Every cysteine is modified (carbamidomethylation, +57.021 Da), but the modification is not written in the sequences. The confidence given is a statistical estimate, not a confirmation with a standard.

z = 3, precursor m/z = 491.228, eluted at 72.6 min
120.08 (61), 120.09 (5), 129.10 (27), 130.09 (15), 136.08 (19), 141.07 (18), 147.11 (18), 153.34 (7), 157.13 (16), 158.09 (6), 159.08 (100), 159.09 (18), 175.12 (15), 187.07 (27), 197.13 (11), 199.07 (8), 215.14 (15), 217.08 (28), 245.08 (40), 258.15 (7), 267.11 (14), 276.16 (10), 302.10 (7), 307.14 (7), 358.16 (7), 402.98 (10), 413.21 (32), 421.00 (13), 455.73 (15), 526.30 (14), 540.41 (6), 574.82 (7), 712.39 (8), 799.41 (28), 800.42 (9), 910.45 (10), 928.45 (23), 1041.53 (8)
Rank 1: DADELESWIHEK
Confidence: very high
PTMs: none | Chemical formula: C64H94N16O24 | Monoisotopic mass: 1470.6627 Da | Bond coverage: 10 of 11 | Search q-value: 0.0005 | Precursor neutral mass: 1470.662 Da | Order not shown by the fragments: D1-A2
Matched peaks:
147.11 → y1+
276.16 → y2+
413.21 → y3+
526.30 → y4+
712.39 → y5+
799.41 → y6+
928.45 → y7+
1041.53 → y8+
187.07 → b2+
302.10 → b3+
129.10 → y1-H2O+
130.09 → y1-NH3+
258.15 → y2-H2O+
910.45 → y7-H2O+
455.73 → y7-H2O++
159.08 → a2+
199.07 → int(ES-H2O)
217.08 → int(ES)
245.08 → int(DE)
267.11 → int(HE)
159.09 → imm. W

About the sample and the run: Peptides were generated by digestion with trypsin. The measurements were made on Q Exactive HF.